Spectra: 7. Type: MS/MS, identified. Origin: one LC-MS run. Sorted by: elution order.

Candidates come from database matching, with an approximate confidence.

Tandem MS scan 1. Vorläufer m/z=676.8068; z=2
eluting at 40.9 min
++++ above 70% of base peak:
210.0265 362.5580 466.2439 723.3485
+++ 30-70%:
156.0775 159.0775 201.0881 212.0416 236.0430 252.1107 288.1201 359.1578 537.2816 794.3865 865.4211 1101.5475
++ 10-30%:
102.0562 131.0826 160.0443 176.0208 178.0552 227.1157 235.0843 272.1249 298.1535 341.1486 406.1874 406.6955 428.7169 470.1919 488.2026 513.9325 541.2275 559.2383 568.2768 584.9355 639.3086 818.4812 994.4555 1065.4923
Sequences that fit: {"SAEAEAAGEAPAAAH": "99%"}
Molecular formula: C55H85N17O23
Mass error: -1.0 ppm
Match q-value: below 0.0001
Fragment matches: 102.0562 = immonium E; 131.0826 = a2; 156.0775 = y1; 159.0775 = b2; 201.0881 = internal-AE; 227.1157 = y2; 272.1249 = internal-AEA; 288.1201 = b3; 298.1535 = y3; 341.1486 = b4-H2O; 359.1578 = b4; 466.2439 = y5; 470.1919 = b5-H2O; 488.2026 = b5; 537.2816 = y6; 541.2275 = b6-H2O; 559.2383 = b6; 723.3485 = y8; 794.3865 = y9; 865.4211 = y10; 994.4555 = y11; 1065.4923 = y12

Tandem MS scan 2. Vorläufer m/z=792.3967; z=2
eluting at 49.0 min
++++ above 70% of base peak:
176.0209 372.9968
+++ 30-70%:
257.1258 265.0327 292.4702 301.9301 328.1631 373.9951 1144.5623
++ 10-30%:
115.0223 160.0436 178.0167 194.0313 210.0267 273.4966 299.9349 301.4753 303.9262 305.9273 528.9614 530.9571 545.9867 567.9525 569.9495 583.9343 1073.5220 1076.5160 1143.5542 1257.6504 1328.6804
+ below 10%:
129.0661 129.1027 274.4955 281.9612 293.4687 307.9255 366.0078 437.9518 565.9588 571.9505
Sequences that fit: {"GAQAIATESTDYTKK": "90%"}
Molecular formula: C67H110N18O26
Mass error: -3.2 ppm
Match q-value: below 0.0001
Fragment matches: 129.0661 = b2; 129.1027 = y1-H2O; 257.1258 = b3; 328.1631 = b4; 1143.5542 = y10

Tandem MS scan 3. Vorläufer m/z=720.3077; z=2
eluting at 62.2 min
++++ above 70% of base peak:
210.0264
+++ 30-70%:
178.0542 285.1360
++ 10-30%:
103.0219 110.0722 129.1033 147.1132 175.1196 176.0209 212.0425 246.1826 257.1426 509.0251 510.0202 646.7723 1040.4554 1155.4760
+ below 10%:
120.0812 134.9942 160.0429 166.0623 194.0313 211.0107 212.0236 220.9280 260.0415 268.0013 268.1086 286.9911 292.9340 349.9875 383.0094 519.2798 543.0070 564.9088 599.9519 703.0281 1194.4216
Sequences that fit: {"FHDGSDFDASDVK": "99%"}
Molecular formula: C62H86N16O24
Mass error: +0.5 ppm
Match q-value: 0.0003
Fragment matches: 110.0722 = immonium H; 120.0812 = immonium F; 129.1033 = y1-H2O; 147.1132 = y1; 246.1826 = y2; 257.1426 = a2; 285.1360 = b2; 519.2798 = y5; 646.7723 = y12²⁺; 1040.4554 = y10; 1155.4760 = y11; 1194.4216 = b11

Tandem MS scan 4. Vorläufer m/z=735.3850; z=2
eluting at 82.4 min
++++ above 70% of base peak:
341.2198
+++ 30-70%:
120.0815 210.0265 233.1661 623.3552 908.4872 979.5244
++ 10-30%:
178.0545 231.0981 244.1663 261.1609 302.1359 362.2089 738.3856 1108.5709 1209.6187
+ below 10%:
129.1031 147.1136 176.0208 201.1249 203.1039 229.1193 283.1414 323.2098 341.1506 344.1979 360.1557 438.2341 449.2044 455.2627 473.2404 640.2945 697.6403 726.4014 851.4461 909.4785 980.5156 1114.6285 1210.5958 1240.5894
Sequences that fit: {"LFTEAGLDPANPPK": "99%"}
Molecular formula: C67H104N16O21
Mass error: -0.5 ppm
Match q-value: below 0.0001
Fragment matches: 120.0815 = immonium F; 129.1031 = y1-H2O; 147.1136 = y1; 201.1249 = internal-LD-CO; 203.1039 = internal-TE-CO; 229.1193 = internal-LD; 231.0981 = internal-TE; 233.1661 = a2; 244.1663 = y2; 261.1609 = b2; 283.1414 = internal-PAN; 302.1359 = internal-TEA; 323.2098 = y3-H2O; 341.2198 = y3; 344.1979 = b3-H2O; 362.2089 = b3; 438.2341 = y4-NH3; 449.2044 = internal-FTEA; 455.2627 = y4; 473.2404 = b4-H2O; 623.3552 = y6; 738.3856 = y7; 908.4872 = y9; 979.5244 = y10; 1108.5709 = y11; 1209.6187 = y12

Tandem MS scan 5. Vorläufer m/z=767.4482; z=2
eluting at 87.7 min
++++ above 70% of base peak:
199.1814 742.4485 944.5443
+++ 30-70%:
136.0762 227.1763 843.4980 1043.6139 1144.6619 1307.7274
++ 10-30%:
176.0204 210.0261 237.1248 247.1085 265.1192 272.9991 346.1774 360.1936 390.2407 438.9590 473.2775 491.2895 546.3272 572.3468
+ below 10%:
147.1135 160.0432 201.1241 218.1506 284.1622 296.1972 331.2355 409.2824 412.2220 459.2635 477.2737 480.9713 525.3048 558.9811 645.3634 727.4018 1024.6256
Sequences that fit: {"LIYTVTTPVSQIAK": "99%"}
Molecular formula: C71H120N16O21
Mass error: +0.3 ppm
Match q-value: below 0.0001
Fragment matches: 136.0762 = immonium Y; 147.1135 = y1; 199.1814 = a2; 201.1241 = y2-NH3; 218.1506 = y2; 227.1763 = b2; 237.1248 = internal-YT-CO; 247.1085 = internal-YT-H2O; 265.1192 = internal-YT; 284.1622 = internal-PVS; 331.2355 = y3; 390.2407 = b3; 412.2220 = internal-PVSQ; 473.2775 = b4-H2O; 477.2737 = internal-IYTV; 491.2895 = b4; 525.3048 = internal-PVSQI; 546.3272 = y5; 572.3468 = b5-H2O; 645.3634 = y12-H2O²⁺; 742.4485 = y7; 843.4980 = y8; 944.5443 = y9; 1043.6139 = y10; 1144.6619 = y11; 1307.7274 = y12

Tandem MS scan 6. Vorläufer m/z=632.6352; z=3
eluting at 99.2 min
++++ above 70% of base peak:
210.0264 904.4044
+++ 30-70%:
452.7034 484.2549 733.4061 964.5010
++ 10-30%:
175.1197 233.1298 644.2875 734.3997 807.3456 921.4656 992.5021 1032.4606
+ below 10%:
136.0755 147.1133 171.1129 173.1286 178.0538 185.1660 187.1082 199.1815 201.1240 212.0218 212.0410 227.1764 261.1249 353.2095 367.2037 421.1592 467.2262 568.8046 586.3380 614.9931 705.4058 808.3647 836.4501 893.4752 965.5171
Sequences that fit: {"SRGLATFMGAPYC[Carbamidomethyl]PPDR": "99%"}
Molecular formula: C82H126N24O24S2
Mass error: +1.0 ppm
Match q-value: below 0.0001
Fragment matches: 136.0755 = immonium Y; 171.1129 = internal-GL; 175.1197 = y1; 233.1298 = internal-PY-CO; 261.1249 = internal-PY; 367.2037 = b7²⁺; 421.1592 = internal-PYC[Carbamidomethyl]; 452.7034 = y7²⁺; 467.2262 = y4-NH3; 484.2549 = y4; 586.3380 = b6; 644.2875 = y5; 705.4058 = a7; 733.4061 = b7; 807.3456 = y6; 893.4752 = a9; 904.4044 = y7; 921.4656 = b9; 992.5021 = b10; 1032.4606 = y9

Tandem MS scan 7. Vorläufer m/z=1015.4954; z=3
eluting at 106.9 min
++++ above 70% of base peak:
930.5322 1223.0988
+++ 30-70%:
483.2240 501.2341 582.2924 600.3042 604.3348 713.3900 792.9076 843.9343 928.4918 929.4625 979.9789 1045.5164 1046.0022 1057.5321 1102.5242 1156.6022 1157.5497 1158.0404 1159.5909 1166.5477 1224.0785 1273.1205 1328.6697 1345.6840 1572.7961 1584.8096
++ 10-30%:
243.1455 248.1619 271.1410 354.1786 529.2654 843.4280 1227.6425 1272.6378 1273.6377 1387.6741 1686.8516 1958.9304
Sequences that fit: {"AAGATEVIQNMTGDTPAAWNDPTKGGEITK": "99%"}
Molecular formula: C129H206N36O47S
Mass error: +2.9 ppm
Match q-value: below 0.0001
Fragment matches: 243.1455 = a4; 248.1619 = y2; 271.1410 = b4; 354.1786 = b5-H2O; 483.2240 = b6-H2O; 501.2341 = b6; 582.2924 = b7-H2O; 600.3042 = b7; 604.3348 = y6; 713.3900 = b8; 792.9076 = y15²⁺; 843.4280 = y16²⁺; 843.9343 = y16²⁺+i; 929.4625 = y18²⁺; 930.5322 = y9; 979.9789 = y19²⁺; 1045.5164 = y20²⁺; 1102.5242 = y21²⁺; 1157.5497 = y22-H2O²⁺; 1158.0404 = y22-NH3²⁺; 1159.5909 = y11; 1166.5477 = y22²⁺; 1223.0988 = y23²⁺; 1272.6378 = y24²⁺; 1328.6697 = y12-NH3; 1345.6840 = y12; 1387.6741 = y26²⁺; 1584.8096 = y15; 1958.9304 = y19

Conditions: Proteins were proteolysed with trypsin. Acquisition was done on Q Exactive.